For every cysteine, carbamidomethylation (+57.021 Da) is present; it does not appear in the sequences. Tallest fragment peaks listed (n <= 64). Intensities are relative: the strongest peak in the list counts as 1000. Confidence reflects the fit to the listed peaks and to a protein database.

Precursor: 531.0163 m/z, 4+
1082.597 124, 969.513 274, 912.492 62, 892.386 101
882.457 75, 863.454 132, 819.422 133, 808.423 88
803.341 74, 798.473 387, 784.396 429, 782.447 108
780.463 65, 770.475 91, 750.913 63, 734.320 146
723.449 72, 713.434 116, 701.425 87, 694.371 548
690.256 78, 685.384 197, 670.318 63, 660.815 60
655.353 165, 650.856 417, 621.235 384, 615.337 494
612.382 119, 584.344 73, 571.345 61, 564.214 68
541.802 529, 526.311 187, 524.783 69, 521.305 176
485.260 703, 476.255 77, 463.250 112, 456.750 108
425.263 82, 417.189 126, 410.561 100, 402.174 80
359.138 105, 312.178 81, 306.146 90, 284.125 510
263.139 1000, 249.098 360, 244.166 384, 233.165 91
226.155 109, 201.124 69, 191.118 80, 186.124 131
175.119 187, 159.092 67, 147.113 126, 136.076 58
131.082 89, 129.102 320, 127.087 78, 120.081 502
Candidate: GPGM(ox)FDISAFLGKEETLHR, confident, 99%
Calculated mass: 2120.0361 Da; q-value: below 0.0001; Order taken from the database: G1-M4
Ions assigned:
120.081	imm(F)
127.087	a2
175.119	y1
186.124	int(GK)
201.124	int(IS)
306.146	int(SAF)
312.178	y2
359.138	b4
410.561	y10^3
425.263	y3
456.750	y7^2
463.250	y12^3
476.255	y8-18^2
485.260	y8^2
526.311	y4
541.802	y9^2
564.214	int(PGM(ox)FD)
615.337	y10^2
621.235	b6
650.856	y11^2
655.353	y5
660.815	b13-17^2
670.318	b7-64
694.371	y12^2
734.320	b7
750.913	y13^2
784.396	y6
803.341	b8-18
808.423	y14^2
892.386	b9
912.492	y7
969.513	y8
1082.597	y9

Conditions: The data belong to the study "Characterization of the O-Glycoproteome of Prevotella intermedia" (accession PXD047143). The sample was sourced from Prevotella intermedia ATCC 25611 = DSM 20706. Cells lysed and fractionated; SDS-PAGE into 12 gel segments, in-gel trypsin digestion; Dionex UHPLC with Orbitrap Fusion Lumos, FAIMS, HCD/CID/ETD/EThcD. Sample details: strain: ATCC 25611. The peptides come from proteins digested with trypsin. These spectra were measured on Orbitrap Fusion Lumos.